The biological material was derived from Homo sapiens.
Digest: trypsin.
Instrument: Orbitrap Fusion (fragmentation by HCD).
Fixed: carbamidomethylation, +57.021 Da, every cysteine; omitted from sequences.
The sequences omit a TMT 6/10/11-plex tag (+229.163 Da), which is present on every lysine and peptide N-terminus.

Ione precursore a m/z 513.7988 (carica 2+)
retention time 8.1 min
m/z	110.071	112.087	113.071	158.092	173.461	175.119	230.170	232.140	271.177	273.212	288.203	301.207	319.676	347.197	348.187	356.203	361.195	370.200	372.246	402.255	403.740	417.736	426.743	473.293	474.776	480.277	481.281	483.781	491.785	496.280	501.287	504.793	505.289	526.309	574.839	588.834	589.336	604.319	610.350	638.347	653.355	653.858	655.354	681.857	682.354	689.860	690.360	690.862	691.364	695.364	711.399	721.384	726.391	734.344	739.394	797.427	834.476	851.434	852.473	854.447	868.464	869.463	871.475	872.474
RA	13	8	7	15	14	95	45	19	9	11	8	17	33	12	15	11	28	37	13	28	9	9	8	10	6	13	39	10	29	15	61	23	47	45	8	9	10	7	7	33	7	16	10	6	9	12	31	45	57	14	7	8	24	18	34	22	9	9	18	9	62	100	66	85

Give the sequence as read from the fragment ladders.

The precursor at m/z 513.7988 with charge 2+ has a neutral mass of 1025.583 Da.

With water plus a proton (19.018) as the starting point, the y ladder from the C-terminus reads:
y1 175.119: +156.101 = R
y2 288.203: +113.084 = L/I
y4 526.309: +238.106 = perhaps H + T (order unknown)
y5 655.354: +129.045 = E
y6 726.391: +71.037 = A
Going from the last y ion to the whole peptide (MH+): 300.20 = A with the terminal +229.16

b series from the N-terminal end, starting value H+ (1.007):
b1 301.207: +300.200 = A with the terminal +229.16
b2 372.246: +71.039 = A
b3 501.287: +129.041 = E
b4 638.347: +137.060 = H
b5 739.394: +101.047 = T
b6 852.473: +113.079 = L/I
Delta mass, final b ion to full peptide (MH+ minus water): 156.11 = R

For the matched peptide, AAEHTLR, the calculated mass is 1025.582 Da. These steps cannot tell L from I.

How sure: 98%
Peak assignments:
mz,ion
175.119,y1
501.287,b3
505.289,precursor-NH3(2+)
230.170,tag ion
526.309,y4
370.200,b5(2+)
739.394,b5
638.347,b4
319.676,b4(2+)
361.195,b5-H2O(2+)
726.391,y6
504.793,precursor-H2O(2+)
852.473,b6
301.207,b1
158.092,y1-NH3
372.246,b2
110.071,H immonium
273.212,a1
473.293,a3
655.354,y5
417.736,b6-H2O(2+)
271.177,y2-NH3
834.476,b6-H2O
288.203,y2
721.384,b5-H2O
112.087,R-NH3 immonium
426.743,b6(2+)
610.350,a4
711.399,a5